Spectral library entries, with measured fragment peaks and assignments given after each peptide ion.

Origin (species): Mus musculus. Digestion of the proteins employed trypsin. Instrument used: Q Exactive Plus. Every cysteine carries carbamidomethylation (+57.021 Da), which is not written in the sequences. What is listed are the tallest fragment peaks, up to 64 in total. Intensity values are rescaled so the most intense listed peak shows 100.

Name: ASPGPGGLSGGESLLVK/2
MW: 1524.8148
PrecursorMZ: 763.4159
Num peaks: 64
105.066 12
110.072 11
120.081 8
127.087 5 internal-PG-28
129.102 19 y1-18
130.086 14 y1-17
136.076 14
147.113 35 y1
155.081 17 internal-PG
175.119 8
185.092 6 internal-SP
199.181 12 internal-LL-28
212.103 11 internal-GPG
215.138 6
227.176 9 internal-LL
232.111 7
244.165 20
246.181 28 y2
248.070 29
261.155 12
270.145 7
297.192 7
309.155 7 internal-PGPG
325.188 5 internal-PGGL
359.265 11 y3
366.178 7 internal-PGPGG
451.272 9
479.261 17 internal-PGPGGL
506.259 5
521.272 45
559.381 8 y5
566.291 6
607.343 39 y13^2
635.856 12 y14^2
675.368 6 y15-18^2
684.380 100 y15^2
705.351 6
719.331 8
720.323 5
802.466 19 y8
809.377 6
828.373 7
832.407 8
852.422 9
878.410 7
889.499 43 y9
896.409 6
933.464 9
944.526 6
948.460 7
980.482 5
981.468 6
991.479 6
1002.589 12 y10
1009.492 17
1026.457 8
1059.604 14 y11
1116.632 14 y12
1117.621 7
1122.578 19
1165.565 14
1213.677 17 y13
1221.644 10
1270.701 15 y14
Probability: 99%

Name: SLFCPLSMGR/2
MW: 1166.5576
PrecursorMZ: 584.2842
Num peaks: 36
84.045 13
84.081 16
86.097 74 L/I immonium
86.102 5
87.056 4
101.071 5
102.055 4
104.053 10 M immonium
110.072 28
120.081 65 F immonium
129.102 17
133.043 10 C(cam) immonium
136.076 32
147.113 11
165.102 35
173.128 49 a2
175.119 14 y1
183.149 3
185.093 3
197.128 3
199.180 4
201.123 32 b2
215.141 3
223.108 3
232.141 4 y2
233.094 4
280.111 5 internal-FC-28
308.106 18 internal-FC
348.190 5 b3
363.181 4 y3
398.169 4
563.294 4 y5
624.318 4
660.347 100 y6
820.377 33 y7
967.444 25 y8
Probability: 99%